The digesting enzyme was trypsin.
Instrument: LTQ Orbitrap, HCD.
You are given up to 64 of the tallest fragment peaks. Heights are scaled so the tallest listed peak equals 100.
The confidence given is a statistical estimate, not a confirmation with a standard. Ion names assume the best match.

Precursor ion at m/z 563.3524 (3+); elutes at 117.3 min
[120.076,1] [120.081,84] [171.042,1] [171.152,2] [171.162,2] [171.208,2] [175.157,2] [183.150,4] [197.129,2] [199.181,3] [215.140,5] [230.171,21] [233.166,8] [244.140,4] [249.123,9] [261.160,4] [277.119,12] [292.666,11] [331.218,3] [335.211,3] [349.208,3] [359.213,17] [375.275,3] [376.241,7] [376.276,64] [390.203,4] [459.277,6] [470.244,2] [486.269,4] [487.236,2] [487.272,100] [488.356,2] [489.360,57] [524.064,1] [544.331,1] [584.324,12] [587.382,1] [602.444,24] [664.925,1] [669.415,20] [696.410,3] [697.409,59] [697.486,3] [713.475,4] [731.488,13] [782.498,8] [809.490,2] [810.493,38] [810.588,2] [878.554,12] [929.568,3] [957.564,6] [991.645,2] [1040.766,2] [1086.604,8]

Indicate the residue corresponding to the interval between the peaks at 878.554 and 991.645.
The step is 113.091; leucine or isoleucine (L/I) has residue mass 113.084 and matches it.

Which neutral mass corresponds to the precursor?
Take the m/z, subtract 1.00728, multiply what remains by 3, and you get 1687.035 Da.

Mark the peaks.
y1 (376.276), y2 (489.360), y3 (602.444), y4 (731.488), y5 (878.554), y6 (991.645), b1 (359.213), b2 (487.272), b3 (584.324), b4 (697.409), b5 (810.493), b6 (957.564), b7 (1086.604), y4-H2O (713.475), b2-NH3 (470.244), a1 (331.218), a2 (459.277), a4 (669.415), a5 (782.498), a6 (929.568), LF-CO internal (233.166), FE-CO internal (249.123), LF internal (261.160), FE internal (277.119), LFE internal (390.203), F immonium (120.081), intact tag (230.171)

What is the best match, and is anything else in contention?
(+229.16)-EQPLLFELLK(+229.16)
Chance of being right: 99%